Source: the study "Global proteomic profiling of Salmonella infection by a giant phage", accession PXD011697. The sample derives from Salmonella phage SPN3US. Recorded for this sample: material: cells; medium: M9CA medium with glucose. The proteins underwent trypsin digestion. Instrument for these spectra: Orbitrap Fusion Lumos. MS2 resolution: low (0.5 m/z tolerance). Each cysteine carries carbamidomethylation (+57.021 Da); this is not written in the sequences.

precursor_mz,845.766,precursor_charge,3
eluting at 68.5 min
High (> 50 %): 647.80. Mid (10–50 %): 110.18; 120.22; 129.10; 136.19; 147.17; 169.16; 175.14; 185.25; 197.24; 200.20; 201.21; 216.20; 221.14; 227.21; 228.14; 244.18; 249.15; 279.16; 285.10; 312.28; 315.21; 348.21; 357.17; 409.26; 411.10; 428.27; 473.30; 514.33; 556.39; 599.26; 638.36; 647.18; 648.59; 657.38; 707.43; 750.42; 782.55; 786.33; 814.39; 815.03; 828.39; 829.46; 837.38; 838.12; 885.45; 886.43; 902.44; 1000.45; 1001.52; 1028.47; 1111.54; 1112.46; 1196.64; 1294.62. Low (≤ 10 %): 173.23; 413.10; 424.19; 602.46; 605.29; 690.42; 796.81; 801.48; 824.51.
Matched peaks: [(175.14, "y1 +R"), (428.27, "y4 +PGV"), (556.39, "y5 +Q"), (657.38, "y6 +T"), (786.33, "y7 +E"), (885.45, "y8 +V"), (1196.64, "y11 +PVD"), (647.80, "y12++ +P"), (228.14, "b2 +NI"), (357.17, "b3 +E"), (605.29, "b5 +TF"), (1028.47, "b9"), (1111.54, "b10-H2O"), (200.20, "a2"), (1000.45, "y9 or a9"), (110.18, "imm(H)"), (120.22, "imm(F)"), (886.43, "y8 isotope"), (1112.46, "b10-H2O isotope")]
Likeliest peptide: NIETFHSAQTLPPVDVETQPGVR
Est. probability: 0.99
Monoisotopic mass: 2534.2765 Da; Share of listed intensity explained: 36%; Bond coverage: 12 of 22; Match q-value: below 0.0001; Stretches of unproven order: N1-I2, T4-F5, H6-Q9, T10-L11, P13-D15, P20-V22